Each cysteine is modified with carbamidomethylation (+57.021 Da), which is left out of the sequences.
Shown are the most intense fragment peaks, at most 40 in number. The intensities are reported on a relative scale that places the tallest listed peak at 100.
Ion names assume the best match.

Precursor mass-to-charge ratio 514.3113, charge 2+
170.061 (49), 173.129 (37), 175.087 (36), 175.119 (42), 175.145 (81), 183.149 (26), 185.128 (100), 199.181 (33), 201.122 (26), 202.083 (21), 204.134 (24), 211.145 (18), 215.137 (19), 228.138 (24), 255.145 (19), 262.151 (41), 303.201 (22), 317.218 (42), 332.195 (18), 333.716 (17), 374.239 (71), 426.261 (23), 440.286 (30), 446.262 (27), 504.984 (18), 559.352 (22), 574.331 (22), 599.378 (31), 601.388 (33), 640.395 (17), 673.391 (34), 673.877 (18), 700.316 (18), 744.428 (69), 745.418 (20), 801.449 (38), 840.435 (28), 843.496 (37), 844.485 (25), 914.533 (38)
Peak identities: {"204.134": "y2 +GK", "317.218": "y3 +L", "446.262": "y4 +E", "559.352": "y5 +I", "673.391": "y6 +N", "744.428": "y7 +A", "843.496": "y8 +V", "914.533": "y9 +A", "185.128": "b2 +LA"}
Ranked matches:
1. LAVANIELGK (almost certain)
Theoretical neutral mass: 1026.6073 Da | Explained intensity: 30% | Backbone bonds with an ion: 8 of 9 | Protein match: Dynein axonemal heavy chain 8 (DNAH8, M3YR02) | Neutral mass: 1026.608 Da | Order not fixed by the main ion series: G9-K10

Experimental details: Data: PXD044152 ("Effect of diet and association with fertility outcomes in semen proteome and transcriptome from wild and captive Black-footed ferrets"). The biological source of the sample is Mustela nigripes. The protease used was trypsin.